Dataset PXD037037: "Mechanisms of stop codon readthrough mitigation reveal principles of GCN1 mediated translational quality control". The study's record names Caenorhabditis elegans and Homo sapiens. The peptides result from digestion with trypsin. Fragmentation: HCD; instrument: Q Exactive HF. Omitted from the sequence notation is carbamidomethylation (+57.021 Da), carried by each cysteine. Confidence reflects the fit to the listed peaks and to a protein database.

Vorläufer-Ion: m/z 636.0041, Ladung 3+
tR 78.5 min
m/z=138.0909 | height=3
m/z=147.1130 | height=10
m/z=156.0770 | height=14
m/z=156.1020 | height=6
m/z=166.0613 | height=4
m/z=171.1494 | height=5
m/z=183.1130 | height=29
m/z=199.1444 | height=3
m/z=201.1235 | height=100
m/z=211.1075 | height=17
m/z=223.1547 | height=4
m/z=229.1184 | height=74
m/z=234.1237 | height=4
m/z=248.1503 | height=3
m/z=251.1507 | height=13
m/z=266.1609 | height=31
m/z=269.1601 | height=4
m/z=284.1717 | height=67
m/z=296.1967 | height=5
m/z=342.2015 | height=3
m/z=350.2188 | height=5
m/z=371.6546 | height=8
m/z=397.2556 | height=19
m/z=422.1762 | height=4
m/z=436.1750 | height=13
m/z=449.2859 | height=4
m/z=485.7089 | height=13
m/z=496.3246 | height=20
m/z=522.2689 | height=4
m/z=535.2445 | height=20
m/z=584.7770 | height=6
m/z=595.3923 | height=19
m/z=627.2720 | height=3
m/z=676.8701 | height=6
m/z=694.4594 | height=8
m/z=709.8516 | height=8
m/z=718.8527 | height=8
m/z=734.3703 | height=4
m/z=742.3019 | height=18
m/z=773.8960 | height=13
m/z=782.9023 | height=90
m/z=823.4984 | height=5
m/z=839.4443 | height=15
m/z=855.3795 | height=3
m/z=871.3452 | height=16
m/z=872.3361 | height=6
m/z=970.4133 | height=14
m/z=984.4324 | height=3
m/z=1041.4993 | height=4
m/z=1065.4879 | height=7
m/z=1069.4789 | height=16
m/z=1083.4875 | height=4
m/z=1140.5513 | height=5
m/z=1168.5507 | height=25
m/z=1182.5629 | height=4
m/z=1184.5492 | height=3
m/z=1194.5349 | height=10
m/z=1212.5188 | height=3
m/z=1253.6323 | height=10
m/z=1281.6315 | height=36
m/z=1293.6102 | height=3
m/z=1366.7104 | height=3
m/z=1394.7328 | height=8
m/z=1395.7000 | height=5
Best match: EVIPDREEDEVVVIHK (prob. 99%)
Monoisotopic mass: 1904.9844 Da
Explained intensity: 65%
Cleavages seen: 11 of 15
From protein: Hyaluronan/mRNA-binding protein domain-containing protein (vig-1, H2KYR1)
Protein positions: 291-306
Precursor neutral mass: 1904.990 Da
Residues whose order the peaks leave open: E1-V2, R6-D9
Annotated peaks: 147.11 = y1, 171.15 = int. VV-28, 199.14 = int. VV, 201.12 = a2, 211.11 = b2-18, 223.15 = int. IH-28, 229.12 = b2, 251.15 = int. IH, 266.16 = y2-18, 284.17 = y2, 342.20 = b3, 350.22 = int. VIH, 397.26 = y3, 449.29 = int. VVIH, 496.32 = y4, 522.27 = y13^3, 595.39 = y5, 627.27 = int. PDREE, 676.87 = y11^2, 694.46 = y6, 734.37 = y12^2, 742.30 = int. PDREED, 773.90 = y13-18^2, 782.90 = y13^2, 823.50 = y7, 839.44 = y14^2, 1065.49 = b9-18, 1083.49 = b9, 1194.53 = b10-18, 1293.61 = b11-18